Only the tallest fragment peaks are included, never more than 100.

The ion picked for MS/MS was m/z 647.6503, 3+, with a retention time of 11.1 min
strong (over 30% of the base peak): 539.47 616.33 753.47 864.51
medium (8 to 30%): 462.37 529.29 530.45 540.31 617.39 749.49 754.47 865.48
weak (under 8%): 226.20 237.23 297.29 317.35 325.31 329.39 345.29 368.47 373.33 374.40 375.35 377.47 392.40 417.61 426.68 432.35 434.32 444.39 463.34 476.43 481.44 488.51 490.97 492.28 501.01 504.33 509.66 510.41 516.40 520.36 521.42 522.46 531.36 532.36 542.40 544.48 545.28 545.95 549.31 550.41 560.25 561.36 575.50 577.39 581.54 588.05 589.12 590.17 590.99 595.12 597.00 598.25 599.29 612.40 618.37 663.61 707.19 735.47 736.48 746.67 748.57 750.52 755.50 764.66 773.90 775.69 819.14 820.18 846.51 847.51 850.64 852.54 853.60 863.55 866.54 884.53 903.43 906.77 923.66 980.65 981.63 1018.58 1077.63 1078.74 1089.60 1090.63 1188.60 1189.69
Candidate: [iTRAQ8plex]-SGAGGDDPGAVHSPQER
Confidence in the match: confident, 99%
Elemental formula: C72[13C]7H125N26[15N]O30; Theoretical neutral mass: 1939.9291 Da; Mass error: -0.0 ppm; Share of listed intensity explained: 73%
Fragment ions:
mz,ion
462.37,y8++
490.97,y9++
520.36,b3+
529.29,y4+
530.45,y10-H2O++
539.47,y10++
577.39,b4+
597.00,y11++
616.33,y5+
617.39,y5+ 13C
663.61,b12++
735.47,y6-H2O+
736.48,y6-H2O+ 13C
749.49,b6+
750.52,b6+ 13C
753.47,y6+
754.47,y6+ 13C
846.51,b7-H2O+
847.51,b7-H2O+ 13C
852.54,y7+
853.60,y7+ 13C
864.51,b7+
865.48,b7+ 13C
923.66,y8+
1018.58,b9+
1077.63,y10+
1078.74,y10+ 13C
1089.60,b10+
1090.63,b10+ 13C
1188.60,b11+
1189.69,b11+ 13C

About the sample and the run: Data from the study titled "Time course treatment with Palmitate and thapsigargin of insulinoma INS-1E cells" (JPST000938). This sample is of Rattus rattus origin. The sample: material: INS-1E insulinoma cells; strain: INS-1E. Digestion: trypsin. Measured on LTQ Orbitrap Velos (CID). Fragment masses are of low resolution, good to about 0.5 m/z.